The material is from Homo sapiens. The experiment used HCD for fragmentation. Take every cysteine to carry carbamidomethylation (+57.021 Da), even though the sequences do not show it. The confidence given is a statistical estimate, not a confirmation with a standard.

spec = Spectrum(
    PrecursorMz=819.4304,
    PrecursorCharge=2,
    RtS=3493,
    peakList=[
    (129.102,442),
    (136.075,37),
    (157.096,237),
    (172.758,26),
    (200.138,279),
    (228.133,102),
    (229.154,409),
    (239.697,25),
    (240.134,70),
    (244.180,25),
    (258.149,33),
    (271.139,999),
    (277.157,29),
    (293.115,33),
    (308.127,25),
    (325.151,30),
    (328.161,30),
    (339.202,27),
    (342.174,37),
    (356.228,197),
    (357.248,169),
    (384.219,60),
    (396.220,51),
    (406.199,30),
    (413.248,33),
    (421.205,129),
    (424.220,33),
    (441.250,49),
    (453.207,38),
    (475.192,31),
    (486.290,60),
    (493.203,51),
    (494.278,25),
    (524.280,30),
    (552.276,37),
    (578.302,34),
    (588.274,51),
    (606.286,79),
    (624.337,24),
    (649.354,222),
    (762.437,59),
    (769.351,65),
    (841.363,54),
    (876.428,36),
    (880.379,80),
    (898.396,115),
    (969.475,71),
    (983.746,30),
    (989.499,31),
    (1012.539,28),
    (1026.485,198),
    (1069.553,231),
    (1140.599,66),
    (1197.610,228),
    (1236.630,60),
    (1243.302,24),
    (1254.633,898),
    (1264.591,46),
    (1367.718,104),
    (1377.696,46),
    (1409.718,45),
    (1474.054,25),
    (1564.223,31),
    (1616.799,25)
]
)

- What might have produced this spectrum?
  GVNIGGAGSYIYEKPL 0.99

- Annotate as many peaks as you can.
  129.102 a(2)
136.075 imm Y
157.096 b(2)
200.138 int NI-CO
228.133 int NI
229.154 y(2)
271.139 b(3)
342.174 int NIGG
356.228 a(4)
357.248 y(3)
384.219 b(4)
406.199 int IYE
421.205 int YEK
424.220 b(5)-NH3
486.290 y(4)
552.276 b(7)-NH3
649.354 y(5)
762.437 y(6)
989.499 b(11)
1012.539 y(8)
1069.553 y(9)
1140.599 y(10)
1197.610 y(11)
1236.630 y(12)-H2O
1254.633 y(12)
1264.591 b(13)-NH3
1367.718 y(13)

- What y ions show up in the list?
  y2, y3, y4, y5, y6, y8, y9, y10, y11, y12 and y13.

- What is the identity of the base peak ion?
  The ion b(3) gives the peak at m/z 271.139; it corresponds to the first 3 residues (GVN), charge 1+.

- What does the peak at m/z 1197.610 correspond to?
  The peak at m/z 1197.610 is assigned to y(11), which represents the last 11 residues (GAGSYIYEKPL), charge 1+.

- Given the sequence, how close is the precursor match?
  Theory gives m/z 819.4303; the error is then +0.1 ppm.